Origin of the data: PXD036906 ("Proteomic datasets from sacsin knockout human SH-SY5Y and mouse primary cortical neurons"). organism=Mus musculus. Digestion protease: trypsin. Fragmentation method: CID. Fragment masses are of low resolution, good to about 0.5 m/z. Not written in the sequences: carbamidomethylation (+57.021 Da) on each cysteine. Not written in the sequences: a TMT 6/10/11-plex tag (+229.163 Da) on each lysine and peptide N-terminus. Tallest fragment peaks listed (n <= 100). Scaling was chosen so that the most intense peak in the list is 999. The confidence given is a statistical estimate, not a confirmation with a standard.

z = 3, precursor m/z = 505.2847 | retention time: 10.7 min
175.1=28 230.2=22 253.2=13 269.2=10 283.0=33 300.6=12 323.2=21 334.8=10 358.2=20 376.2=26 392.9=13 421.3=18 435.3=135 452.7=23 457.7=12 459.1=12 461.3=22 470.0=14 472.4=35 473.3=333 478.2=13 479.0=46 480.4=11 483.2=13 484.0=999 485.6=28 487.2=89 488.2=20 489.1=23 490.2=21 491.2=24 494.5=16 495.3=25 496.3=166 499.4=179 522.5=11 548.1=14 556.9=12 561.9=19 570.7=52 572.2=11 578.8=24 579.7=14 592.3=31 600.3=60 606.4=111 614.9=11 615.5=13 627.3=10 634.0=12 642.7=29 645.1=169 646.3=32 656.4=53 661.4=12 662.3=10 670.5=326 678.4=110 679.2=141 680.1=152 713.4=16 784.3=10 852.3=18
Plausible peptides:
1) QNQLRPSSAQR, probability 0.99
Formula: C59[13C]4H109N22[15N]O20 | Calculated monoisotopic mass: 1512.8324 Da | Matched intensity: 54% | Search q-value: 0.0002 | Protein match: Adenomatous polyposis coli protein (Apc, Q61315)
Peak annotations: 175.1 is y1; 461.3 is y4; 645.1 is y6; 323.2 is y6^2; 578.8 is y10^2; 358.2 is b1; 472.4 is b2; 600.3 is b3; 435.3 is b5^2; 484.0 is b6^2; 606.4 is b9^2; 670.5 is b10^2; 499.4 is p-H2O^3; 646.3 is y6 13C